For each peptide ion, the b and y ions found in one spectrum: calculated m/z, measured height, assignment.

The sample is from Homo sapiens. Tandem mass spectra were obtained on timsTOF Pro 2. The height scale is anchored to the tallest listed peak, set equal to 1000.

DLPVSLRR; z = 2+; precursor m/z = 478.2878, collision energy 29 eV
    326.17/824 [b3]
    331.22/1000 [y2]
    444.30/196 [y3]
    531.34/745 [y4]
    630.40/745 [y5]
    727.46/471 [y6]
    781.46/451 [b7]

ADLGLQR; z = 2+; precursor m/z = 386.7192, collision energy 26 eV
    303.18/361 [y2]
    416.26/211 [y3]
    473.28/1000 [y4]
    586.37/646 [y5]
    701.39/233 [y6]

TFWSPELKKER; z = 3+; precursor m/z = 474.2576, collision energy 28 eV
    337.22/937 [y5(2+)]
    432.26/653 [y3]
    450.27/716 [y7(2+)]
    493.79/1000 [y8(2+)]
    559.31/305 [b9(2+)]
    560.35/242 [y4]
    660.36/105 [y10(2+)]
    673.44/463 [y5]
    802.48/379 [y6]
    899.53/137 [y7]
    986.56/337 [y8]

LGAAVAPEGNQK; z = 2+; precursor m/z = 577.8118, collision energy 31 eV
    313.19/108 [b4]
    483.29/269 [b6]
    575.28/1000 [y5]
    672.33/290 [y6]
    743.37/419 [y7]
    766.41/355 [b9]
    842.44/108 [y8]
    880.45/301 [b10]
    984.51/237 [y10]

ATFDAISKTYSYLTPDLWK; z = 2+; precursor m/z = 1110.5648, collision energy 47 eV
    446.28/840 [y3]
    506.22/760 [b5]
    619.31/660 [b6]
    658.36/200 [y5]
    759.40/200 [y6]
    834.44/440 [b8]
    872.49/760 [y7]
    935.48/580 [b9]
    1098.55/200 [b10]
    1122.58/640 [y9]
    1285.65/1000 [y10]
    1348.64/200 [b12]
    1386.69/640 [y11]
    1562.77/220 [b14]

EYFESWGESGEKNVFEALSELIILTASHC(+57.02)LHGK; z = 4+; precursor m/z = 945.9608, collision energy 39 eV
    341.19/155 [y3]
    440.18/465 [b3]
    455.22/1000 [y8(2+)]
    505.75/732 [y9(2+)]
    562.29/634 [y10(2+)]
    569.22/718 [b4]
    614.31/1000 [y5]
    731.91/563 [y13(2+)]
    796.43/535 [y14(2+)]
    838.40/169 [y7]
    839.95/352 [y15(2+)]
    896.49/380 [y16(2+)]
    909.44/718 [y8]
    932.01/380 [y17(2+)]
    996.53/310 [y18(2+)]
    1010.48/169 [y9]
    1070.07/282 [y19(2+)]
    1119.60/394 [y20(2+)]
    1123.57/366 [y10]
    1176.62/803 [y21(2+)]
    1236.65/141 [y11]
    1301.50/155 [b11]
    1429.59/591 [b12]

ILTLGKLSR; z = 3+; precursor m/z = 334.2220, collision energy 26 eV
    262.15/631 [y2]
    375.24/738 [y3]
    503.33/97 [y4]
    560.35/1000 [y5]
    673.44/398 [y6]
    774.48/427 [y7]

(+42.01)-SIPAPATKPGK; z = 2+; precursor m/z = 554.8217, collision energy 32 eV
    340.19/1000 [b3]
    411.22/547 [b4]
    508.28/412 [b5]
    530.33/257 [y5]
    579.31/344 [b6]
    698.42/655 [y7]
    769.46/757 [y8]
    866.51/270 [y9]
    962.53/88 [b10]